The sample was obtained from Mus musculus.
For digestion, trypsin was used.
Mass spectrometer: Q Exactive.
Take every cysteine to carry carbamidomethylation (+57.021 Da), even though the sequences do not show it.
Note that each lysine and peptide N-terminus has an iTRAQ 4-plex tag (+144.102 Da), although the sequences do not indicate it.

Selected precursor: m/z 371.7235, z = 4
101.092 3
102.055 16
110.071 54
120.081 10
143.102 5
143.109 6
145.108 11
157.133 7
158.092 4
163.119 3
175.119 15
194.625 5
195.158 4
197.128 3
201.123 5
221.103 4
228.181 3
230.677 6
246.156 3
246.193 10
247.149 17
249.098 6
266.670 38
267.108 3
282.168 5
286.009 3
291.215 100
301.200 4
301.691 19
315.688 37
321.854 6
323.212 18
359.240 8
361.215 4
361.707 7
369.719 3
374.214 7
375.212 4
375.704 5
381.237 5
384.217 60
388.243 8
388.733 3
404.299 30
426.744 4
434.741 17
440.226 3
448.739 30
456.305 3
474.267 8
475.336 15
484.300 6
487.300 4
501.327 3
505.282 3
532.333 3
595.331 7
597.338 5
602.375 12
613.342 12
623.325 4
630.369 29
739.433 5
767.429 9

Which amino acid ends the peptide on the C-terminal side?
K, that is, lysine.

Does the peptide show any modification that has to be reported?
Negative.

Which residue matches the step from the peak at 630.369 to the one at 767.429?
gap=137.060; residue=histidine (H); residue mass=137.059

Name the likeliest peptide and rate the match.
SRLEHELAIK (fairly confident, 90%)

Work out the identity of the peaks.
mz,ion
291.215,y1
384.217,b5^2
110.071,immonium H
315.688,b4^2
404.299,y2
448.739,b6^2
630.369,b4
102.055,immonium E
475.336,y3
602.375,a4
613.342,b4-17
145.108,intact tag
767.429,b5
388.243,b2
484.300,b3-17
249.098,EH-18 internal
375.704,b5-17^2
194.625,b2^2
739.433,a5
597.338,b9^2
375.212,b5-18^2
501.327,b3
267.108,EH internal
505.282,b7^2
440.226,b6-17^2

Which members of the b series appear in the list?
b2, b3, b4, b5, b6, b7 and b9.

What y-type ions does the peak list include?
y1, y2 and y3.

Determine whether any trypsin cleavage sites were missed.
1 in total, after R2.

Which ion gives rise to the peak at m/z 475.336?
The m/z 475.336 peak is y3, meaning the last 3 residues (AIK), charge 1+.